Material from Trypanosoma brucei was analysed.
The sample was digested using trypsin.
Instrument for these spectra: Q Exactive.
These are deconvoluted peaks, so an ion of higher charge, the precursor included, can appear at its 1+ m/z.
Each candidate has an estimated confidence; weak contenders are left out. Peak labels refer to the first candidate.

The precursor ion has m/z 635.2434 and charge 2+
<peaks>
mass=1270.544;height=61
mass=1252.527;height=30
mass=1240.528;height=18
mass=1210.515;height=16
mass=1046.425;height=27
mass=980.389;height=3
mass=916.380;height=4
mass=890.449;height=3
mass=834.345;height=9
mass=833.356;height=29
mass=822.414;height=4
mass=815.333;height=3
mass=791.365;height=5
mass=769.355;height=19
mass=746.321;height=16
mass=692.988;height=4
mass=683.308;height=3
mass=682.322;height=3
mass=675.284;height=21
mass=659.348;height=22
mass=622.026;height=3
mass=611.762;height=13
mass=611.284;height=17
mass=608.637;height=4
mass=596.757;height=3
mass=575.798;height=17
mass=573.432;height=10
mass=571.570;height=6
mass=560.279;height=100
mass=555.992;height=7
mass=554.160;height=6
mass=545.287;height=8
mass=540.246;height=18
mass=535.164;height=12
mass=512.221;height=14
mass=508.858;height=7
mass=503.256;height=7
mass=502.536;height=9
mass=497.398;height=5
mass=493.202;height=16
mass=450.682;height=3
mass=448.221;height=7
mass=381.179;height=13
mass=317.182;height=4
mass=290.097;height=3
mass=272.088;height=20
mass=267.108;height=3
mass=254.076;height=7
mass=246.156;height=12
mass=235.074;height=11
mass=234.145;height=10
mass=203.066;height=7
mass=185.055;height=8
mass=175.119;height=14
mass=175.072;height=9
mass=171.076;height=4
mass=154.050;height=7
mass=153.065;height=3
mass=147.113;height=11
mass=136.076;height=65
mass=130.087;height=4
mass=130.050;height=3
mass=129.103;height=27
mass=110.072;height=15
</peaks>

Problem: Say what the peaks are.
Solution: 129.10 = y1-H2O, 130.09 = y1-NH3, 136.08 = Imm-Y, 147.11 = y1, 175.07 = a2, 185.06 = b2-H2O, 203.07 = b2, 234.15 = y2, 272.09 = b3-H2O, 290.10 = b3, 317.18 = y3-CH4SO, 381.18 = y3, 448.22 = y4-CH4SO, 512.22 = y4, 611.28 = y5-CH4SO, 675.28 = y5, 682.32 = y6-CH4SO, 746.32 = y6, 769.36 = y7-CH4SO, 833.36 = y7, 980.39 = y8

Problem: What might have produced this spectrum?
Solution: DSSM(ox)SAYMM(ox)SK
Reliability: probable

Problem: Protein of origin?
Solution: Heat shock protein 83 (Tb10.26.1080, Q389P1), residues 596 to 606.

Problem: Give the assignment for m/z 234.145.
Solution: Assignment for m/z 234.145: y2, i.e. the last 2 residues (SK), charge 1+.

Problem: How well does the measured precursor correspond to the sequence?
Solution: -0.1 ppm, based on a calculated m/z of 635.2434.

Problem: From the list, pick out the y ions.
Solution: y1, y2, y3, y4, y5, y6, y7 and y8.